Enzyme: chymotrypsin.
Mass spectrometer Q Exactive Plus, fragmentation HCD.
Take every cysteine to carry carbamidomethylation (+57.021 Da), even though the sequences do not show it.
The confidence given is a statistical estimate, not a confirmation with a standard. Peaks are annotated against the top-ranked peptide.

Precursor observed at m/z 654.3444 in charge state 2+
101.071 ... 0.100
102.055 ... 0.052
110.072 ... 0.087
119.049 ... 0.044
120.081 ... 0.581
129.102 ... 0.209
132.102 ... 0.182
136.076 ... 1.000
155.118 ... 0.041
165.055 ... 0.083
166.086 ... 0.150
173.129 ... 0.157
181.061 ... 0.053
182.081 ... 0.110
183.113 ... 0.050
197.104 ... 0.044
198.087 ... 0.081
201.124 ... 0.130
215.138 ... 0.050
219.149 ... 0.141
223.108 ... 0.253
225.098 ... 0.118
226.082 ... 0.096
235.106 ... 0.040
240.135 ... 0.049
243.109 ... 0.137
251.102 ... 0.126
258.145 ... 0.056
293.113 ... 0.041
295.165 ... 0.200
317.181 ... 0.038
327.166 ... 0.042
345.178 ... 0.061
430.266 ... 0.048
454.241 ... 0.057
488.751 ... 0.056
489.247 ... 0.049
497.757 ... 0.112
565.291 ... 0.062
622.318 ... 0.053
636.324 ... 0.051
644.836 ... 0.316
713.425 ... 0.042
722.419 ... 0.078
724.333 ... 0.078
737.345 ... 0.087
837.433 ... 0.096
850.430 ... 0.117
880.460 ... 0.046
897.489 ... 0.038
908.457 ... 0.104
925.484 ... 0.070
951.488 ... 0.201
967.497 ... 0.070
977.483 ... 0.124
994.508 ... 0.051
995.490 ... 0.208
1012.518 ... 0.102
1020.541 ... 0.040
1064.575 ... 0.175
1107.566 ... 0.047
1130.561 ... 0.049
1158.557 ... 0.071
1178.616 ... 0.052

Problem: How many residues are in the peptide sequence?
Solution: Length: 12 residues.

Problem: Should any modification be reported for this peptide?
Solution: No, none.

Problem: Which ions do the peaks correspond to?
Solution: 166.086 = y1, 622.318 = y5, 737.345 = y6, 850.430 = y7, 1020.541 = y9, 1107.566 = y10, 201.124 = b2, 345.178 = b4, 183.113 = b2-H2O, 327.166 = b4-H2O, 173.129 = a2, 317.181 = a4, 240.135 = int. SGL-H2O, 258.145 = int. SGL, 120.081 = F immonium

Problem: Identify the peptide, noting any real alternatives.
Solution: LSSGLIDKVDNF
Assignment confidence: almost certain, 99%